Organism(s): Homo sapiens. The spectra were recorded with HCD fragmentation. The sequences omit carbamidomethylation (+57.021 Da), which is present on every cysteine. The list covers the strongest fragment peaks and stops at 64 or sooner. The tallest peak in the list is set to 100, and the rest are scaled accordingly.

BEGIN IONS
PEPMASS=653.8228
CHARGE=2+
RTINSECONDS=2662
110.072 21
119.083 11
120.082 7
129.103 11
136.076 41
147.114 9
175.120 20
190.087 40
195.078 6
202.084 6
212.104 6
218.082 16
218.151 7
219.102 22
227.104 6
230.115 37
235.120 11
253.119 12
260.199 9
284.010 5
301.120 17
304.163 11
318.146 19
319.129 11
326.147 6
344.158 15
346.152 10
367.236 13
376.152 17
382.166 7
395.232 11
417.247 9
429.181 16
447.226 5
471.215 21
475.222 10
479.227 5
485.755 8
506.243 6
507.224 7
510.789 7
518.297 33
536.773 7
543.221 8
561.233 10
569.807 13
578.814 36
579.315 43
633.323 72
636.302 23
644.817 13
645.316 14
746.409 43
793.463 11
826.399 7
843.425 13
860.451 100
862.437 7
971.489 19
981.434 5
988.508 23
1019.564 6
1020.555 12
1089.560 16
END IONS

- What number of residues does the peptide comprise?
  10 amino acid residues.

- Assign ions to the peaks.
  175.120 y1
304.163 y2
417.247 y3
518.297 y4
633.323 y5
746.409 y6
860.451 y7
988.508 y8
190.087 b1
319.129 b2
561.233 b4
843.425 y7-NH3
971.489 y8-NH3
485.755 y8-H2O++
301.120 b2-H2O
429.181 b3-H2O
543.221 b4-H2O
644.817 parent-H2O++
120.082 immonium F
645.316 parent-H2O++ isotope

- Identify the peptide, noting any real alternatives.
  1. [+42.0106]-FEQNLDTLER	99%